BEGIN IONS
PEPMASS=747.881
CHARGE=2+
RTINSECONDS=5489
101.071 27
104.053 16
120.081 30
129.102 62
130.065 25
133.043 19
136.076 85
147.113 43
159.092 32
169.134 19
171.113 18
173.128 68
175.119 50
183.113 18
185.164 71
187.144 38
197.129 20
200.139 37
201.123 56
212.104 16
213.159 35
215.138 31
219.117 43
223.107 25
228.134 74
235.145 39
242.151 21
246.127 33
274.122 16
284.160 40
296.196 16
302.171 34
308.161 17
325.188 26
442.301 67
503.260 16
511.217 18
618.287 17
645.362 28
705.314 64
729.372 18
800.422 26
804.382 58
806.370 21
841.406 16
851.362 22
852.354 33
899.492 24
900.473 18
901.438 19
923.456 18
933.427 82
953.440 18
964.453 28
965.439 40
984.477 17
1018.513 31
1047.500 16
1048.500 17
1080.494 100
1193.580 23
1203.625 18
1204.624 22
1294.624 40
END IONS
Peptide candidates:
1. TVTLFEVSDADAAR (90%)
Modified residues: none
Molecular formula: C64H103N17O24
Monoisotopic mass: 1493.7362 Da
Share of listed intensity explained: 33%
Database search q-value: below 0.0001
Observed mass: 1493.747 Da
Residues the ladder does not order: T1-V2, A10-A13
Identified fragments: y10 1080.494; y9 933.427; a2 173.128; y7 705.314; y8 804.382; b2 201.123; y1 175.119; b3-H2O 284.160; y12 1294.624; b3 302.171; imm F 120.081; y11 1193.580; b2-H2O 183.113; y6 618.287; y5 503.260

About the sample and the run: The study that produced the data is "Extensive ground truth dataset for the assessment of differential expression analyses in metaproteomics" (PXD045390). For digestion, trypsin was used. The spectra come from Orbitrap Exploris 480, and fragmentation was by HCD.